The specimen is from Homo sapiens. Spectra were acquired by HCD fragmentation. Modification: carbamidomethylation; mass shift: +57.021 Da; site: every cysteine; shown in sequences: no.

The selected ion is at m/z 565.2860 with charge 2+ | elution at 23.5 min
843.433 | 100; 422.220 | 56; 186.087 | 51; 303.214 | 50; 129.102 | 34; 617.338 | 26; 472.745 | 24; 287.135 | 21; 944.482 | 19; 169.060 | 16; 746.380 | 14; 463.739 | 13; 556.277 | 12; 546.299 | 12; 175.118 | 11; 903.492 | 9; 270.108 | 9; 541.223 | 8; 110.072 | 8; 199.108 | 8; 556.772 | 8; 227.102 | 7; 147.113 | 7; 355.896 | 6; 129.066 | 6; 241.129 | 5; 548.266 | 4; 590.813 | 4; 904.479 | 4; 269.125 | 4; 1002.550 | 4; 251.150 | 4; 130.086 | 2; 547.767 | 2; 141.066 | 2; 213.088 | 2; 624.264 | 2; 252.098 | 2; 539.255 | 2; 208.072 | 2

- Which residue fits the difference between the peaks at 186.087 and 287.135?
  gap=101.048; residue=threonine (T); residue mass=101.048

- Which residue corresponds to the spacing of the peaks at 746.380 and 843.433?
  Difference 97.053, in line with proline (P) (residue mass 97.053).

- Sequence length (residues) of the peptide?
  It has 11 residues.

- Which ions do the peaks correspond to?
  129.066	int. AG
169.060	b2-NH3
175.118	y1
186.087	b2
199.108	int. TP
227.102	int. PE
269.125	b3-H2O
270.108	b3-NH3
287.135	b3
303.214	y2
422.220	y8++
463.739	y9-H2O++
472.745	y9++
541.223	int. PEAGAD
546.299	y5
556.277	prec-H2O++
556.772	prec-NH3++
617.338	y6
624.264	b7-NH3
746.380	y7
843.433	y8
944.482	y9

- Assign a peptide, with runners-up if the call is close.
  GQTPEAGADKR - 99%

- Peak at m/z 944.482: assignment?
  m/z 944.482 = y9; the last 9 residues (TPEAGADKR), charge 1+.

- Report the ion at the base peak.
  The m/z 843.433 peak is y8, meaning the last 8 residues (PEAGADKR), charge 1+.

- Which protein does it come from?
  Sperm-associated antigen 1 (SPAG1, Q07617), residues 407 to 417.